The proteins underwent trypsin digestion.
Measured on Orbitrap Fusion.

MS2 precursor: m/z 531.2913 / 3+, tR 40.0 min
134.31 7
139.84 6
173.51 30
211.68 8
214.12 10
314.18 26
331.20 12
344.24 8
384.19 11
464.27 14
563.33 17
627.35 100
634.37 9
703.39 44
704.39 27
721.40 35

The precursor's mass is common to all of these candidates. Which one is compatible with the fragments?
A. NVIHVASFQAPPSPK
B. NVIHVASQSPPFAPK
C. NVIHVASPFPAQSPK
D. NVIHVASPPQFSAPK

Answer: C (NVIHVASPFPAQSPK).

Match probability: 0.99
Ions assigned: 214.12 -> b2 | 314.18 -> y6^2+ | 331.20 -> y3 | 384.19 -> int PAQS | 464.27 -> b4 | 563.33 -> b5 | 627.35 -> y6 | 634.37 -> b6 | 703.39 -> b7-H2O | 721.40 -> b7